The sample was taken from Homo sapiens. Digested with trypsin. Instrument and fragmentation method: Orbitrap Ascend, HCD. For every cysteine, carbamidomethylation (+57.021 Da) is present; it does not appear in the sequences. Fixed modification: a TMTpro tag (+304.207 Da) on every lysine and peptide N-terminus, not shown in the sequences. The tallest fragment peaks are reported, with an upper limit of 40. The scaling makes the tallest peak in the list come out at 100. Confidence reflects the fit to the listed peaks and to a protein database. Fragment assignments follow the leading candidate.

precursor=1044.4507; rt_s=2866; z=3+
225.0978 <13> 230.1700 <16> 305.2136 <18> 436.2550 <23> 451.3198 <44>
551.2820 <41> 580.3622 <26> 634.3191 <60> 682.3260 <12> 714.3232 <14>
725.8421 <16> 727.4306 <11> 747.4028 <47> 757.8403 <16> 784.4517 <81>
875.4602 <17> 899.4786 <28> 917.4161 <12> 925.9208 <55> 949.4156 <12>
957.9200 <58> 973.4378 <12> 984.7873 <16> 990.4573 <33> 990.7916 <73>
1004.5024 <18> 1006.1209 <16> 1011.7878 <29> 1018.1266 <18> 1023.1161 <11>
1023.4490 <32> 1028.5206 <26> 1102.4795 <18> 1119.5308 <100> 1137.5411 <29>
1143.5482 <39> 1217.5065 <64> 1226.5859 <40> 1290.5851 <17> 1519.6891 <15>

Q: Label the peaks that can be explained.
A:
1119.5308	b7-H3PO4
784.4517	y4
1217.5065	b7
634.3191	b3-H3PO4
957.9200	y14++
925.9208	y14-CH4SO++
747.4028	b4-H3PO4
451.3198	y1
551.2820	b2
1226.5859	y8-CH4SO
1143.5482	y7
1023.4490	prec-CH4SO+++ 13C
1011.7878	prec-H3PO4+++
899.4786	y5
1028.5206	y6
580.3622	y2
436.2550	b1
1004.5024	b6-H3PO4
305.2136	tag ion
1102.4795	b6
1290.5851	y8
875.4602	b5-H3PO4
757.8403	y10++
725.8421	y10-CH4SO++
1519.6891	b11-H3PO4
714.3232	y9++
225.0978	int. SH
973.4378	b5
949.4156	y14-NH3++
682.3260	y9-CH4SO++
727.4306	y3
1023.1161	prec-CH4SO+++

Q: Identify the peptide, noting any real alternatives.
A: MDT(ph)IQEDPSTDSHM(ox)DEDGFEK (very strong)

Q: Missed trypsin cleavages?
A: No, none.